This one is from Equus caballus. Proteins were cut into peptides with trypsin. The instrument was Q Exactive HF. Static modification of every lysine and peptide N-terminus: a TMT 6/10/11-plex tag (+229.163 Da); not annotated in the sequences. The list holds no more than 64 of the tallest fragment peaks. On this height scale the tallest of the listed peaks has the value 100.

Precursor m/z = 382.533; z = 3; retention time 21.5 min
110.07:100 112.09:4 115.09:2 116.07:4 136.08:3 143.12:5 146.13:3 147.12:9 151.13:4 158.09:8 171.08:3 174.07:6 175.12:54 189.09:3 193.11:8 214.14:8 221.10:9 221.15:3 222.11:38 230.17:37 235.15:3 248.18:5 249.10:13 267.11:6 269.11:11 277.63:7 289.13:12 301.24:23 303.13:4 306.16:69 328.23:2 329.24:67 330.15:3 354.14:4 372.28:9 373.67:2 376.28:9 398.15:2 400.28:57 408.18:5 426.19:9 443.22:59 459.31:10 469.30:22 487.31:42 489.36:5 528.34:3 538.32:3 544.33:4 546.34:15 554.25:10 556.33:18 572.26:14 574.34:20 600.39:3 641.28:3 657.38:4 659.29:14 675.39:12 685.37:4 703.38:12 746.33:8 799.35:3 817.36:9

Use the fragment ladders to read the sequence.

Precursor neutral mass is 1144.577 Da (m/z 382.533, charge state 3+).

y ladder, read from the C-terminal end, beginning with water plus a proton (19.018):
y1 175.12: +156.10 = R
y2 306.16: +131.04 = M
y3 443.22: +137.06 = H
y4 572.26: +129.04 = E
y5 659.29: +87.03 = S
y6 746.33: +87.04 = S
y7 817.36: +71.03 = A
Subtract the last y ion from the whole peptide (MH+): 328.22 = V with the terminal +229.16

b-ion ladder, read starting at the N-terminus, from a single proton (1.007):
b1 329.24: +328.23 = V with the terminal +229.16
b2 400.28: +71.04 = A
b3 487.31: +87.03 = S
b4 574.34: +87.03 = S
b5 703.38: +129.04 = E
Beyond the last b ion, up to the whole peptide (MH+, less water): 424.19 = an unread stretch

The spectrum is assigned to VASSEHMR, calculated mass 1144.586 Da.

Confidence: 0.99
Fragment matches: 110.07 (H immonium); 306.16 (y2); 329.24 (b1); 443.22 (y3); 400.28 (b2); 175.12 (y1); 487.31 (b3); 222.11 (y3 2+); 230.17 (tag ion); 301.24 (a1); 469.30 (b3-H2O); 574.34 (b4); 556.33 (b4-H2O); 546.34 (a4); 659.29 (y5); 572.26 (y4); 249.10 (internal EH-H2O); 703.38 (b5); 675.39 (a5); 289.13 (y2-NH3); 269.11 (internal HM); 554.25 (y4-H2O); 459.31 (a3); 426.19 (y3-NH3); 372.28 (a2); 817.36 (y7); 746.33 (y6); 158.09 (y1-NH3); 277.63 (y4-H2O 2+); 267.11 (internal EH); 112.09 (R-NH3 immonium); 685.37 (b5-H2O); 354.14 (internal SEH); 799.35 (y7-H2O); 641.28 (y5-H2O); 330.15 (y5 2+); 373.67 (y6 2+); 398.15 (internal EHM)